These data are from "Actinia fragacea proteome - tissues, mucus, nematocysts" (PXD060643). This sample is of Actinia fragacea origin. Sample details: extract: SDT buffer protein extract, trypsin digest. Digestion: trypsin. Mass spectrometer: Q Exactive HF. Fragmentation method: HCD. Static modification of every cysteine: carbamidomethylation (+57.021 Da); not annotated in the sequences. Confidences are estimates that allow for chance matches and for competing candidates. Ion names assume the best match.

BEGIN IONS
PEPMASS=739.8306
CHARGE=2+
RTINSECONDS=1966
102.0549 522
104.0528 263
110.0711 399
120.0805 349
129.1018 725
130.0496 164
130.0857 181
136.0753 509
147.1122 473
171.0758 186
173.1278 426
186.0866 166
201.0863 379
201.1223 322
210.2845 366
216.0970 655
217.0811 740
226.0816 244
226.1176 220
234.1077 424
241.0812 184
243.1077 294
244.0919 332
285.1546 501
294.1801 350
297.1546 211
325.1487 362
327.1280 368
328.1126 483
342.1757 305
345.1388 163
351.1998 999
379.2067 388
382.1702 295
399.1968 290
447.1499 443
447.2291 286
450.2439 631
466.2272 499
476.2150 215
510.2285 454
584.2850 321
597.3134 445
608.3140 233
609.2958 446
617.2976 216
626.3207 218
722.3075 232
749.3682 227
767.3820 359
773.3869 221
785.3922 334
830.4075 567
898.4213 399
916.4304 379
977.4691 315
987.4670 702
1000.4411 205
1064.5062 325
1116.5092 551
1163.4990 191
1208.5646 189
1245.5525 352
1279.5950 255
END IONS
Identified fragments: y2 = 234.1077, b4 = 379.2067, b5 = 450.2439, b6 = 597.3134, b8 = 785.3922, b9 = 916.4304, b10 = 987.4670, b11 = 1116.5092, b12 = 1245.5525, y1-H2O = 102.0549, y2-H2O = 216.0970, y2-NH3 = 217.0811, y3-H2O = 345.1388, b8-H2O = 767.3820, b9-H2O = 898.4213, M immonium = 104.0528, H immonium = 110.0711, F immonium = 120.0805
Leading candidate: AVAHAFSTMAEENT, 0.99
PTMs: none
Calculated monoisotopic mass: 1477.6507 Da
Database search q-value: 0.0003
Measured neutral mass: 1477.647 Da
Residues whose order the peaks leave open: A1-H4, S7-T8, N13-T14